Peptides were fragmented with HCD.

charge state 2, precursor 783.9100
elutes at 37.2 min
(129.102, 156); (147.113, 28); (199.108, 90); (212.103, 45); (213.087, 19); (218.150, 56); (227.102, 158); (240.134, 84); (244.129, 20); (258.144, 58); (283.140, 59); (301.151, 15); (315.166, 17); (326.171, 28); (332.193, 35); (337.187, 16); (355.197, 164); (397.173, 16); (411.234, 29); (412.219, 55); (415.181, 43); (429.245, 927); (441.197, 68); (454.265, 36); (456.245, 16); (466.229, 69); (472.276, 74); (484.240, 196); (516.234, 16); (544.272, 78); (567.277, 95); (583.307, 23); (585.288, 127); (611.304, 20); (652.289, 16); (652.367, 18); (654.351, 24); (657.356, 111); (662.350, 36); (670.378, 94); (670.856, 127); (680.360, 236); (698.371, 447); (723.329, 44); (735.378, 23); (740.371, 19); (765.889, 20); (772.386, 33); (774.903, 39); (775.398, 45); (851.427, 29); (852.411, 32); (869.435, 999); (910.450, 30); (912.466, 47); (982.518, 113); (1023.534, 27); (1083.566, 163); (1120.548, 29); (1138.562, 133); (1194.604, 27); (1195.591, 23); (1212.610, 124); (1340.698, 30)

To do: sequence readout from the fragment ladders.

The precursor at m/z 783.9100 with charge 2+ has a neutral mass of 1565.805 Da.

In the y series, reading runs from the C-terminus and begins at water plus a proton (19.018):
y1 147.113: +128.095 = K
y2 218.150: +71.037 = A
y3 332.193: +114.043 = N
y4 429.245: +97.052 = P
y5 544.272: +115.027 = D
y6 657.356: +113.084 = L/I
y7 772.386: +115.030 = D
y8 869.435: +97.049 = P
y9 982.518: +113.083 = L/I
y10 1083.566: +101.048 = T
y11 1212.610: +129.044 = E
y12 1340.698: +128.088 = K
MH+ - last y ion: 226.11 = maybe E + P; order not shown

The b series is read from the N-terminus and starts from a proton (1.007):
b2 227.102: +226.095 = maybe E + P; order not shown
b3 355.197: +128.095 = K
b4 484.240: +129.043 = E
b5 585.288: +101.048 = T
b6 698.371: +113.083 = L/I
b8 910.450: +212.079 = maybe D + P; order not shown
b9 1023.534: +113.084 = L/I
b10 1138.562: +115.028 = D

That gives <226.095>KETLPDLDPNAK; these steps do not settle the rest. L stands for leucine or isoleucine, which have the same mass.

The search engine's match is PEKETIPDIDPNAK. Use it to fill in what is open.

- PE: calculated 226.095, observed 226.095
Peptide mass: 1565.794 Da (calculated).

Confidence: good, 90%
Peak annotations:
ion	m/z
y(1) +K	147.113
y(2) +A	218.150
y(3) +N	332.193
y(4) +P	429.245
y(5) +D	544.272
y(6) +I	657.356
y(7) +D	772.386
y(8) +P	869.435
y(9) +I	982.518
y(10) +T	1083.566
y(11) +E	1212.610
y(12) +K	1340.698
y(12)²⁺	670.856
y(13)²⁺ +E	735.378
b(2) +PE	227.102
b(3) +K	355.197
b(4) +E	484.240
b(5) +T	585.288
b(6) +I	698.371
b(8) +PD	910.450
b(9) +I	1023.534
b(10) +D	1138.562
y(1)-H2O	129.102
y(3)-NH3	315.166
y(4)-H2O	411.234
y(4)-NH3	412.219
y(8)-H2O	851.427
y(8)-NH3	852.411
y(11)-H2O	1194.604
y(11)-NH3	1195.591
b(3)-H2O	337.187
b(4)-H2O	466.229
b(5)-H2O	567.277
b(6)-H2O	680.360
b(10)-H2O	1120.548
a(2)	199.108
a(4)	456.245
a(6)	670.378
precursor-H2O²⁺	774.903
int(PN)	212.103
int(PD)	213.087
int(EK-H2O)	240.134
int(EK)	258.144
int(PNA)	283.140
int(IPD)	326.171
int(PDID)	441.197
int(KETI)	472.276
int(PDIDPN)	652.289
precursor-H2O²⁺ iso1	775.398